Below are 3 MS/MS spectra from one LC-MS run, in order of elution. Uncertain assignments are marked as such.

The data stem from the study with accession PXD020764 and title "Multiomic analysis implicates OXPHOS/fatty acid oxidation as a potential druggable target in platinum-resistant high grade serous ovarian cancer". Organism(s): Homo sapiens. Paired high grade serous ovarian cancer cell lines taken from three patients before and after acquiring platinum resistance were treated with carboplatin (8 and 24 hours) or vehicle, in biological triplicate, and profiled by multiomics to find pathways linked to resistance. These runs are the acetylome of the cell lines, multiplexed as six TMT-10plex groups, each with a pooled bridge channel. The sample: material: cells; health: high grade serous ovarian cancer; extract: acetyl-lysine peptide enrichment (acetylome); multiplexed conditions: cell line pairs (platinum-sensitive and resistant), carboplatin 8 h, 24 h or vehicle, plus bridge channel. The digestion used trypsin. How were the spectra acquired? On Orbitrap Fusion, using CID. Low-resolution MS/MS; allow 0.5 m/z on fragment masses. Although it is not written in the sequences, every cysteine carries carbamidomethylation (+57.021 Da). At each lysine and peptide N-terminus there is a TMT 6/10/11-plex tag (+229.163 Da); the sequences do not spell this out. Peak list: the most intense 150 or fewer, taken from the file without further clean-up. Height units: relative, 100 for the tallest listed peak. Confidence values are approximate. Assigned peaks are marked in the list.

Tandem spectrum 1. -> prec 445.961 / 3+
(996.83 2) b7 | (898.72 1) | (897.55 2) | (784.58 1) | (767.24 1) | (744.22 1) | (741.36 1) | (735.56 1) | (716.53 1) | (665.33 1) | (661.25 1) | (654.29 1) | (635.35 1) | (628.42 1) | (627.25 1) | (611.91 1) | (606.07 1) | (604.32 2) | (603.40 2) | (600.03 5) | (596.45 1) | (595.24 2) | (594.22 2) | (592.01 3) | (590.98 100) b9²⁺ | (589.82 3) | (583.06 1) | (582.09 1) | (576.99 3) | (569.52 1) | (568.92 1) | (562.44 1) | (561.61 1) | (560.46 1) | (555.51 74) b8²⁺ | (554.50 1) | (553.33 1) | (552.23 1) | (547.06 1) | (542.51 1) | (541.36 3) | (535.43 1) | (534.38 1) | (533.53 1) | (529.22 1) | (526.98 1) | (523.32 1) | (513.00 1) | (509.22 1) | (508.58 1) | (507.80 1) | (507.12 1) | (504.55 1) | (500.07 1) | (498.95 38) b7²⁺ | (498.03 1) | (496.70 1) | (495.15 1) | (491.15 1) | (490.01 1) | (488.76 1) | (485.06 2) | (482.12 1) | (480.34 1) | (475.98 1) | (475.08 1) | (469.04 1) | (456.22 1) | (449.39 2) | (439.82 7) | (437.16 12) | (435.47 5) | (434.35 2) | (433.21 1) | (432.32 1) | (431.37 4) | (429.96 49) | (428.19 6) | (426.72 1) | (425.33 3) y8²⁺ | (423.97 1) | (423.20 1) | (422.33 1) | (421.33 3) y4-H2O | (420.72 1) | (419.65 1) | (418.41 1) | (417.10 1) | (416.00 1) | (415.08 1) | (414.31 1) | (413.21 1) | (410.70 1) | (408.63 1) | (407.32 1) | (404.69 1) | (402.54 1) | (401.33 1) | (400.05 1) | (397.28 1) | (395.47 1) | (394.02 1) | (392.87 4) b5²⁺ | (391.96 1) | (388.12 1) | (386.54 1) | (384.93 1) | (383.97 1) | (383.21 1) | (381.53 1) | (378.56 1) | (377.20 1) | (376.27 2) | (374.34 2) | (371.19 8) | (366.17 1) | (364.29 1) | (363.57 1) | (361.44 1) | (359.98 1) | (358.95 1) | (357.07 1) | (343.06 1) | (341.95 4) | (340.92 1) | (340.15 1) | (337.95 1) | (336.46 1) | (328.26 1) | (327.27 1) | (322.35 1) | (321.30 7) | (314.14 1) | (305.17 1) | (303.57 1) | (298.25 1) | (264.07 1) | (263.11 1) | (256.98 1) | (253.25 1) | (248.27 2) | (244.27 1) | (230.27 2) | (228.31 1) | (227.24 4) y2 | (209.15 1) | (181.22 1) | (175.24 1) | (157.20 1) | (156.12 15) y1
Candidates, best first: {"RTLALLVLAH": "secure, 99%"}
Matched intensity: 52%
Bond coverage: 5 of 9
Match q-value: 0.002
From protein: Golgi phosphoprotein 3-like (GOLPH3L, Q9H4A5)
Order not fixed by the main ion series: R1-T2, L3-L5, L6-V7

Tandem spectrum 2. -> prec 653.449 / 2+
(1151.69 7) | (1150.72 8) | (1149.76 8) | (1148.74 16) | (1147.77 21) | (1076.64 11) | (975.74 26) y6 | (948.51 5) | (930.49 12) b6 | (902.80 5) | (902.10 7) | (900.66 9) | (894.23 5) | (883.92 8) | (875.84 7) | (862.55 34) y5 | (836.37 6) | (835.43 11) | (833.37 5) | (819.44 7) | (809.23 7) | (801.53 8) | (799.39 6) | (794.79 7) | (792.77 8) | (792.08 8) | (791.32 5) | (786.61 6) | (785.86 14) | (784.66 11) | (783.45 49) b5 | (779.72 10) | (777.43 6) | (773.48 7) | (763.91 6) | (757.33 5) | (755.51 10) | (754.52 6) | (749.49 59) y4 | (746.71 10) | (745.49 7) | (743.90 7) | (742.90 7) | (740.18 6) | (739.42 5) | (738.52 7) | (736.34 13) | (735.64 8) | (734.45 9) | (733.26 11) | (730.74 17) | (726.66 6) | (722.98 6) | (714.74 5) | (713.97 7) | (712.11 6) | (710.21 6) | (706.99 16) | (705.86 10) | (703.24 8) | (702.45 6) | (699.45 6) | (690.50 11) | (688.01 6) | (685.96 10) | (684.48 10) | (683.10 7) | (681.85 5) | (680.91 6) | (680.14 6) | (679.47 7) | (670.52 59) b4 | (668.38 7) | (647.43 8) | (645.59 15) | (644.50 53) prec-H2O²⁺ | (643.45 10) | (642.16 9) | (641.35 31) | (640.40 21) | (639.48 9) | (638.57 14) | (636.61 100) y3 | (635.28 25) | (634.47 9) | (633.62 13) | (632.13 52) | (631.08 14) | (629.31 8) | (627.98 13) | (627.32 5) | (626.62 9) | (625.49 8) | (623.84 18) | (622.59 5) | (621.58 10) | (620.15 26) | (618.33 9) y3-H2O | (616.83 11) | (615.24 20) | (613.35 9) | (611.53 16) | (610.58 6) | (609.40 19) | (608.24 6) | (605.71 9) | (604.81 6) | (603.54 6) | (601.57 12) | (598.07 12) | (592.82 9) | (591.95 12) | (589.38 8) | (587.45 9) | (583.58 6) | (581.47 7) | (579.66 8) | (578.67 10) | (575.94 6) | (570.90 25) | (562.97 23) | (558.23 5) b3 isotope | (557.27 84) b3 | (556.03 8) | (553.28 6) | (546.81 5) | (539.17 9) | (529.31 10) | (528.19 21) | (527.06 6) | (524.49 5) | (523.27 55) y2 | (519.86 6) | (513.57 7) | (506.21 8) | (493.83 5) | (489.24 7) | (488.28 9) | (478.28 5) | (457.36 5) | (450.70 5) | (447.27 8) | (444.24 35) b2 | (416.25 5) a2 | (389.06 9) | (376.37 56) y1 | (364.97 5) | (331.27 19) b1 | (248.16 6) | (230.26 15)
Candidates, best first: {"TLLILFK": "uncertain, 50%", "TLLIIFK": "uncertain, 50%"}
These differ only by I and L, which have the same mass.

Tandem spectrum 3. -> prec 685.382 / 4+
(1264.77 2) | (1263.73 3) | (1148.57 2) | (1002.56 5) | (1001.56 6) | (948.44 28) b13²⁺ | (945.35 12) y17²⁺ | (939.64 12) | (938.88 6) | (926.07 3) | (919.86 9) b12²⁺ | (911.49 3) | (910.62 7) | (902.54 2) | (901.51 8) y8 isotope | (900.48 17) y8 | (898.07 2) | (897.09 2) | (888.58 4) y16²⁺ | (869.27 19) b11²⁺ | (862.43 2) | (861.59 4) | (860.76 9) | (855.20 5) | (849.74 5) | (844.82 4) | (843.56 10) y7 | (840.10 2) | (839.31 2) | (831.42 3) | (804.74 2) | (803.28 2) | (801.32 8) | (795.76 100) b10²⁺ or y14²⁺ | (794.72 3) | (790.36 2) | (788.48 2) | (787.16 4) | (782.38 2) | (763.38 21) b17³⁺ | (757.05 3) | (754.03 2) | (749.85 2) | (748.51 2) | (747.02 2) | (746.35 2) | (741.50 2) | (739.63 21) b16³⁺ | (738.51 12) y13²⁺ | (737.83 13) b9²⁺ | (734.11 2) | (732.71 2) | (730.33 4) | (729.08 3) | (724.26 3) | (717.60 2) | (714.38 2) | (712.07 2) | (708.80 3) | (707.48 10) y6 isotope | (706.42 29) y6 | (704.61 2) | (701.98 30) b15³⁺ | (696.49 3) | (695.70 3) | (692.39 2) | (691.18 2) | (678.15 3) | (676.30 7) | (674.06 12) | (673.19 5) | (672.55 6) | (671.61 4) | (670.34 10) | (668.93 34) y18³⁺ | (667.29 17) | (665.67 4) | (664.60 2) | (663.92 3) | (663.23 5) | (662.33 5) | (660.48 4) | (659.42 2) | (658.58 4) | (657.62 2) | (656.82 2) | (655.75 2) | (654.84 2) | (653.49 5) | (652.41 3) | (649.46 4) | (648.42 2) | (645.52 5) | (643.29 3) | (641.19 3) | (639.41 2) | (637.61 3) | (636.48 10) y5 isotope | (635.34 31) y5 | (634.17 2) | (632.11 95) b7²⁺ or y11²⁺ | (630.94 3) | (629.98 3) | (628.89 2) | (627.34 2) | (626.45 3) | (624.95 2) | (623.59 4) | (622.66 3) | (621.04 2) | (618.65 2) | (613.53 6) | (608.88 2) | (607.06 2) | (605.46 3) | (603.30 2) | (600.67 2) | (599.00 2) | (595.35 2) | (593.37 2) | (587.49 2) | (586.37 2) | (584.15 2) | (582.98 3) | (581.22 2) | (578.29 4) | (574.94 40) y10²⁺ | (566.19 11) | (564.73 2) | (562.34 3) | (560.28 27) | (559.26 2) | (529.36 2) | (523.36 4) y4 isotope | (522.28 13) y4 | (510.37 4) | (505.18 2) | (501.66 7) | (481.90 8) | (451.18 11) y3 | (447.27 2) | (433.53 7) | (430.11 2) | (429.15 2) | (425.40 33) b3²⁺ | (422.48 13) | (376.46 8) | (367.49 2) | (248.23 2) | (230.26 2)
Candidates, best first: {"KFDLGQDVIDFTGHALALYR as its M+1 isotope": "probable, 85%"}
Matched intensity: 57%
Bond coverage: 13 of 19
Order not fixed by the main ion series: K1-F2, G5-D7, V8-I9, L18-R20